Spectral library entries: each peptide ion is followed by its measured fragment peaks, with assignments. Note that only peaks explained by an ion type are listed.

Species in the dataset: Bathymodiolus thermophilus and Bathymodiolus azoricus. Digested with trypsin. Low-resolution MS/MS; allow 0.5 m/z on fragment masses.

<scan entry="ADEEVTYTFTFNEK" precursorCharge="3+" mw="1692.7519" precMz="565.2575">
<mz_values>427.19 443.91 455.41 519.79 525.39 537.28 544.40 638.37 639.31 645.35 745.63 785.54 786.51 790.42 808.35 886.44 891.45</mz_values>
<intensity_values>203 261 199 578 171 235 235 774 195 118 999 439 113 165 139 212 105</intensity_values>
<assignment>"b4-H2O" "y7^2" "b8^2" "b9-H2O^2" "y8^2" "y4" "b5" "y5" "y5+i" "b6" "y12-H2O^2" "y6" "y6+i" "b7-H2O" "b7" "y7" "b8-H2O"</assignment>
</scan>
Confidence: near certain

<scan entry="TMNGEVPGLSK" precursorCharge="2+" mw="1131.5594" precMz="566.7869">
<mz_values>205.13 233.19 450.87 483.32 501.33 502.34 516.15 533.39 534.37 558.00 600.44 601.47 614.26 615.33 616.29 632.35 633.44 729.51 786.37 787.56 899.55 900.51 901.49 986.50</mz_values>
<intensity_values>102 179 196 29 764 173 82 80 30 999 198 59 150 154 58 227 24 95 190 73 81 914 351 23</intensity_values>
<assignment>"a2" "b2" "y9^2" "y5-H2O" "y5" "y5+i" "y10^2 or b5-NH3" "b5" "b5+i" "precursor-H2O^2" "y6" "y6+i" "b6-H2O" "b6-NH3" "b6-NH3+i" "b6" "b6+i" "y7" "b8" "b8+i" "b9" "y9" "y9+i" "b10"</assignment>
</scan>
Confidence: near certain

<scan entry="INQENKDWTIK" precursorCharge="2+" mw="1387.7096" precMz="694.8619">
<mz_values>361.33 547.31 548.31 581.37 599.33 638.09 662.38 685.67 825.38 842.31 843.44 904.40 1028.54 1033.53 1034.52 1129.50 1130.62 1242.62</mz_values>
<intensity_values>43 388 99 154 43 999 108 448 43 319 90 101 53 110 61 84 46 50</intensity_values>
<assignment>"y3" "y4" "y4+i" "y9^2 or b5-H2O" "b5" "y10^2" "y5" "precursor-H2O^2" "b7-NH3" "b7" "b7+i" "y7" "b8" "y8" "y8+i" "b9" "b9+i" "b10"</assignment>
</scan>
Confidence: near certain

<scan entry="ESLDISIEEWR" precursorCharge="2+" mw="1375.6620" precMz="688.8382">
<mz_values>312.36 361.33 362.28 427.30 428.40 445.26 490.31 491.29 540.28 541.31 558.32 559.26 619.35 620.32 627.35 628.33 645.32 646.27 680.04 732.47 733.51 740.52 741.36 758.56 801.53 819.49 820.52 869.61 887.49 932.57 933.63 998.58 999.47 1016.55 1047.56 1048.59 1160.62 1202.71</mz_values>
<intensity_values>34 107 15 300 65 62 131 22 251 58 165 28 410 129 134 32 44 15 90 184 52 55 16 47 34 999 325 39 27 153 67 27 15 43 127 44 35 25</intensity_values>
<assignment>"b3-H2O" "y2" "y2+i" "b4-H2O" "b4-H2O+i" "b4" "y3" "y3+i" "b5-H2O" "b5-H2O+i" "b5" "b5+i" "y4" "y4+i" "b6-H2O" "b6-H2O+i" "b6" "b6+i" "precursor-H2O^2" "y5" "y5+i" "b7-H2O" "b7-H2O+i" "b7" "y6-H2O" "y6" "y6+i" "b8-H2O" "b8" "y7" "y7+i" "b9-H2O" "b9-H2O+i" "b9" "y8" "y8+i" "y9" "b10"</assignment>
</scan>
Confidence: near certain